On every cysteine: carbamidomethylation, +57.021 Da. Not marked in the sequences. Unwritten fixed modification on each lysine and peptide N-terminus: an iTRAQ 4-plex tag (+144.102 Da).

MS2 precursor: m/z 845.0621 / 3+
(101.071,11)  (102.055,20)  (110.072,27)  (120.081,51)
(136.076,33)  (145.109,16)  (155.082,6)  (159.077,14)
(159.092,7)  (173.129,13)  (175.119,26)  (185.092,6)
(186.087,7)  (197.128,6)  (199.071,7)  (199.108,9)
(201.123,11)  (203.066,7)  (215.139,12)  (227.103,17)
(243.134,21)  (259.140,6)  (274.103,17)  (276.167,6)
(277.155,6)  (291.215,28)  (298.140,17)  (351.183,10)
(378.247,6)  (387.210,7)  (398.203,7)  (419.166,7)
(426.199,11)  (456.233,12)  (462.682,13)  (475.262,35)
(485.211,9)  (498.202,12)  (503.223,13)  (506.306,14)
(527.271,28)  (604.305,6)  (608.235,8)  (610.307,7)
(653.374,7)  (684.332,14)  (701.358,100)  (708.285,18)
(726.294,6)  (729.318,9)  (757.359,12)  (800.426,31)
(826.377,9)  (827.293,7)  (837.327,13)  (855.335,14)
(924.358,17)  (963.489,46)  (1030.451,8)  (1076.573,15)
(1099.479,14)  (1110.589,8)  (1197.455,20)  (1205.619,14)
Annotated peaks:
y1 +R	175.119
y2 +T	276.167
y4 +AQ	475.262
y5 +E	604.305
y6 +P	701.358
y6(2+)	351.183
y7 +V	800.426
y8 +Y	963.489
y9 +I	1076.573
y10 +E	1205.619
b2 +QN	387.210
b5 +S[+79.9663]AT	726.294
b6 +E	855.335
y2-17	259.140
y6-17	684.332
b3-98	456.233
b4-98	527.271
b5-18	708.285
b6-98	757.359
b6-18	837.327
b7-18	924.358
b9-98	1030.451
b10-18	1197.455
internal SA	159.077
internal SI-28	173.129
internal VP	197.128
internal PE-28	199.108
internal SI	201.123
internal DS	203.066
internal IE-28	215.139
internal PE	227.103
internal IE	243.134
internal SAD	274.103
internal IY	277.155
internal PEA	298.140
internal PEAQ	426.199
imm(Q)	101.071
imm(E)	102.055
imm(Y)	136.076
intact tag	145.109
Potential peptides: {"QNS[+79.9663]ATESADSIEIYVPEAQTR": "confident"}
Modified residues: phosphorylation on S3 | Source protein: Disks large-associated protein 4 (Dlgap4, B1AZP2) | Protein positions: 971-991 | Protein's organism: Mus musculus | Neutral mass: 2532.164 Da

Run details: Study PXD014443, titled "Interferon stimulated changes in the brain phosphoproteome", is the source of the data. Sample source (organism): Mus musculus. Proteins were digested with trypsin. The experiment used Q Exactive as its mass spectrometer.